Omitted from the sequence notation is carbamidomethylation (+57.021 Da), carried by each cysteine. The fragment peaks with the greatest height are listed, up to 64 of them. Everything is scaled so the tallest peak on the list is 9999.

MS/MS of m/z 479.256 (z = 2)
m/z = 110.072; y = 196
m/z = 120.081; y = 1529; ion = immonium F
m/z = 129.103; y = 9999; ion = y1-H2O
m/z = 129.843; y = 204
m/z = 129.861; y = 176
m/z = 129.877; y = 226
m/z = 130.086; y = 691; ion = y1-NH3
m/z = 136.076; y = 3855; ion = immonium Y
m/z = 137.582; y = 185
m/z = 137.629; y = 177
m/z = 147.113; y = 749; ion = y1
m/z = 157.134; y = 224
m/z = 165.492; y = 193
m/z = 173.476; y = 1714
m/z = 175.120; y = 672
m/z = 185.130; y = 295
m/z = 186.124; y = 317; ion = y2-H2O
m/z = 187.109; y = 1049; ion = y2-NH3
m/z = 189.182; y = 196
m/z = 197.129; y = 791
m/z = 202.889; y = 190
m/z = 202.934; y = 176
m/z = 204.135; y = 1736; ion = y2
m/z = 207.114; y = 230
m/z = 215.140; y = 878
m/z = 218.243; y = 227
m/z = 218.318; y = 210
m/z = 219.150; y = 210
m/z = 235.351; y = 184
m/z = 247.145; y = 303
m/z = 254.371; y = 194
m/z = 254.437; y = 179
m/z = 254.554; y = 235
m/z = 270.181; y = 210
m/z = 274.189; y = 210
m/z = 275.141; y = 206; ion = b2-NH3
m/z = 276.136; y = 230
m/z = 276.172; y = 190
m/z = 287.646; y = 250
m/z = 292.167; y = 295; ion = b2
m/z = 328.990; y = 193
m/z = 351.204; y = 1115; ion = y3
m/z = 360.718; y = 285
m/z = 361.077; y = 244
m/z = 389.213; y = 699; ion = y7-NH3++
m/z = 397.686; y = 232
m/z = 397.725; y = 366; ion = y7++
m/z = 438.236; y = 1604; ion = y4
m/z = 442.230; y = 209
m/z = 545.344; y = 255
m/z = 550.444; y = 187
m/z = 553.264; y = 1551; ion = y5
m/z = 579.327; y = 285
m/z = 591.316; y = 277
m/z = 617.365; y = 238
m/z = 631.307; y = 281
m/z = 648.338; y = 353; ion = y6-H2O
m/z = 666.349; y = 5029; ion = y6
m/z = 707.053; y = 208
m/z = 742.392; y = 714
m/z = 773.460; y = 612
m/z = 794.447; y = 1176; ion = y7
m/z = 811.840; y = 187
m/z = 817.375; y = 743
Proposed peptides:
1) YKLDSFGK (0.99)
Modified residues: none; Theoretical neutral mass: 956.4967 Da; Share of listed intensity explained: 69%; Cleavages seen: 7 of 7; Protein's organism: Nitratidesulfovibrio vulgaris; Observed mass: 956.497 Da; Residues the ladder does not order: none

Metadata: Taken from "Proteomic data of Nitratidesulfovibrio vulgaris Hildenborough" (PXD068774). The biological material was derived from Nitratidesulfovibrio vulgaris str. Hildenborough. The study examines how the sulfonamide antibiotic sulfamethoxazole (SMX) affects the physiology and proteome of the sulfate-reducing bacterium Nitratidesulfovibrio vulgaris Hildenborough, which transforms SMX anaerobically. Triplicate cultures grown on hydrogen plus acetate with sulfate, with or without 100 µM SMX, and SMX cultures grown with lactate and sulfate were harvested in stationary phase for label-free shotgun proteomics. Digestion enzyme: trypsin. The mass spectrometer used was Orbitrap Fusion, with HCD as the fragmentation method.